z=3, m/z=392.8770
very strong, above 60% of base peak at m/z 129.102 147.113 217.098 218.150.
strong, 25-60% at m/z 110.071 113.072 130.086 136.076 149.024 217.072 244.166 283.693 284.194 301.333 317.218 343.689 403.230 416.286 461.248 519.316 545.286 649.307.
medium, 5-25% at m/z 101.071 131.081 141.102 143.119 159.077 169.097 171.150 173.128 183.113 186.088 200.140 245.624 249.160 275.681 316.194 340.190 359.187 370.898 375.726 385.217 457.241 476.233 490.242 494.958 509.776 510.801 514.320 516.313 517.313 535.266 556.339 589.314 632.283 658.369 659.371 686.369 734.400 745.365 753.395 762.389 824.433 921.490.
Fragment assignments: y(1) (147.113), y(1)-H2O (129.102), y(1)-NH3 (130.086), y(7)++ (461.248), imm Y (136.076), a(2) (131.081), y(7) (921.490), y(6) (824.433), y(8)++ (509.776), y(5) (753.395), b(2) (159.077)
Candidates: {"ASPPATYRWK": "99%"}
Modified residues: none
Error: +0.4 ppm
Explained intensity: 25%
Cleavages seen: 5 of 9
From protein: Contactin-2 (Cntn2, Q61330)
Location: 67-76
Taxon: Mus musculus
Neutral mass: 1175.609 Da
Looks chimeric with: M(+15.99)LRQILGQAK [z=3] - y(2) (218.150), y(4) (403.230), y(5) (516.313), b(4) (545.286), b(5) (658.369)

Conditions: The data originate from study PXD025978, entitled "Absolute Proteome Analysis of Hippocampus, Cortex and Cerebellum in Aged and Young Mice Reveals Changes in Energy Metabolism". The sample derives from Mus musculus. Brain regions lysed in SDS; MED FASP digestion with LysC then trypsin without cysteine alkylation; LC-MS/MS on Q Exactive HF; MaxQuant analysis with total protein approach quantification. Experimental condition: strain: C57BL/10J; extract: SDS lysate, MED FASP LysC and trypsin digest. Cleaved with trypsin. The measurements used Q Exactive HF as the mass spectrometer and HCD for fragmentation.